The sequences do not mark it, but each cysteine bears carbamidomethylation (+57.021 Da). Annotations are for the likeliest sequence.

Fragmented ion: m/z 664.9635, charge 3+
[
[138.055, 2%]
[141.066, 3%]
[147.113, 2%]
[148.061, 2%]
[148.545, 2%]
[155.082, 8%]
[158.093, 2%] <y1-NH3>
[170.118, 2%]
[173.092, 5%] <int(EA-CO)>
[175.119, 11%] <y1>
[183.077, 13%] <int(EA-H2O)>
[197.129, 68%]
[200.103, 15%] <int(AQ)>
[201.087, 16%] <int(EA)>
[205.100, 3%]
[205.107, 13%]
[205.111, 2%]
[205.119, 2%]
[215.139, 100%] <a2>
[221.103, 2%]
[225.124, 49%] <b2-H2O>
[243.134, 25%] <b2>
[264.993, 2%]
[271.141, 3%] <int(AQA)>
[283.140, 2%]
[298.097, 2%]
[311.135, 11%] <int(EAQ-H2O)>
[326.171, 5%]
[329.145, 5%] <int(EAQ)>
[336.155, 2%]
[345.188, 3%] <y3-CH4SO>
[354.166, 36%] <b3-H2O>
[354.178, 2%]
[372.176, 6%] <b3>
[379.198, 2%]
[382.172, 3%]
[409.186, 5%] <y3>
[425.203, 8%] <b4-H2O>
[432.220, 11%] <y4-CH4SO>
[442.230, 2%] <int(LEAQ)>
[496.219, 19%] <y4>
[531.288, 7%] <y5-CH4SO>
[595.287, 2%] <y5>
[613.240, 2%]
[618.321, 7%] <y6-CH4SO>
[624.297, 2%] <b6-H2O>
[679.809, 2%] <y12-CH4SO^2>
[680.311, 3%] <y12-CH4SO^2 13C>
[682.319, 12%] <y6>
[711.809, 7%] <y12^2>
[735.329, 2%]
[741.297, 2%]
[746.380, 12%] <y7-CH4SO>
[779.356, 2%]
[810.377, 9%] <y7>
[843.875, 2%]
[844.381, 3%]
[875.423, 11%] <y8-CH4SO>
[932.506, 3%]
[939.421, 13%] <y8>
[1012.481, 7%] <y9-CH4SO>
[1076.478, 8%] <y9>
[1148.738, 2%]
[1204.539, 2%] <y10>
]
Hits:
- ELEAQAM[Oxidation]QHEQSVSSM[Oxidation]R (99%)
Elemental formula: C78H129N25O32S2 | Monoisotopic mass: 1991.8677 Da | Error: +0.5 ppm | Bonds covered: 12 of 16 | Precursor neutral mass: 1991.869 Da | Order not fixed by the main ion series: E1-L2, A4-Q5, A6-M7, S15-M16

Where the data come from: Cleaved with trypsin. These spectra were measured on Q Exactive.